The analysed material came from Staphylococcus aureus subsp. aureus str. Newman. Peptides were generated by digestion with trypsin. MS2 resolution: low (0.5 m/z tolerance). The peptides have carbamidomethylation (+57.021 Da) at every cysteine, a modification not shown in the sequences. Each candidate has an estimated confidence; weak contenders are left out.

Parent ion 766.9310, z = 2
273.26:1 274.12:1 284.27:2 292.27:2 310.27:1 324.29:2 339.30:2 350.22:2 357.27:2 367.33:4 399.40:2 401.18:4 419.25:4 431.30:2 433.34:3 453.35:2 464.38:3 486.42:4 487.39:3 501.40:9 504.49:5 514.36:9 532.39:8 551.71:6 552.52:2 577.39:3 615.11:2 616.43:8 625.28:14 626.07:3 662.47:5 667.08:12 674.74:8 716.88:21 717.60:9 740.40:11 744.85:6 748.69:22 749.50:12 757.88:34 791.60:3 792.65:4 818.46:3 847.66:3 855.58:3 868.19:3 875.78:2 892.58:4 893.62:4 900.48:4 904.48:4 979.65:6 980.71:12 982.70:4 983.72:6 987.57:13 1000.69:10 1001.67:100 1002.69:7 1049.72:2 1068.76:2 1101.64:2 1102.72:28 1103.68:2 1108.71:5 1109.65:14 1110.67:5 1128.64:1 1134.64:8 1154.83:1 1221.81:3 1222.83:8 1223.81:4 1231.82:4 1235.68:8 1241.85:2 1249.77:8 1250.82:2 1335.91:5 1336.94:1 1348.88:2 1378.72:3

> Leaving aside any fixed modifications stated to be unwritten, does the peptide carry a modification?
Yes, list a heavy SILAC label on K13.

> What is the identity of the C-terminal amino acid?
Lysine (K).

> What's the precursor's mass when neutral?
First m/z − 1.00728, then × 2: 1531.847 Da.

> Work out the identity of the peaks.
292.27 is y2, 662.47 is y5, 1001.67 is y8, 501.40 is y8++, 1102.72 is y9, 1249.77 is y10, 625.28 is y10++, 284.27 is b3, 431.30 is b4, 532.39 is b5, 1000.69 is b9, 1241.85 is b11, 1378.72 is b12, 983.72 is y8-H2O, 1231.82 is y10-H2O, 514.36 is b5-H2O, 740.40 is b7-H2O, 982.70 is b9-H2O, 504.49 is a5, 757.88 is parent-H2O++, 1002.69 is y8 isotope, 1103.68 is y9 isotope, 1250.82 is y10 isotope

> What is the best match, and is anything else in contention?
LGIFTPELEQLHK(+8.01)
Confidence: 99%

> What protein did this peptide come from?
Glucokinase (glk, A0A0H3K8S3), residues 17 to 29.